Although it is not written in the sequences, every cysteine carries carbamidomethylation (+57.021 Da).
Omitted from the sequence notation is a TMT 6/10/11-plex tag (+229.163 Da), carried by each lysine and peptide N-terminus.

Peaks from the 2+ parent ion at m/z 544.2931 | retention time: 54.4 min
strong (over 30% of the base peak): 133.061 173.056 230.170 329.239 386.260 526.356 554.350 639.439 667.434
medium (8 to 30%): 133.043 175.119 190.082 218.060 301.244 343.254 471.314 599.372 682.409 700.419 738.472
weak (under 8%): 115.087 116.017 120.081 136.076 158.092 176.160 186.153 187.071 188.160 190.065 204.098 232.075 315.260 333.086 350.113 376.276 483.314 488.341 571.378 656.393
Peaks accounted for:
133.043  imm(C(cam))
133.061  y1
173.056  y2-NH3
190.065  internal-CG-CO
190.082  y2
218.060  internal-CG
230.170  whole tag
232.075  internal-AC
301.244  a1
329.239  b1
333.086  y3-NH3
350.113  y3
386.260  b2
483.314  b3
526.356  a4
554.350  b4
639.439  a5
667.434  b5
738.472  b6
Sequences that fit:
* VGPALACGN	99%
Elemental formula: C43[13C]4H79N12[15N]O14S
Intensity explained: 75%
Specificity: one end was not made by the enzyme
Residues whose order the peaks leave open: none

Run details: The protease here was trypsin. Fragment spectra were generated by HCD and measured on Q Exactive.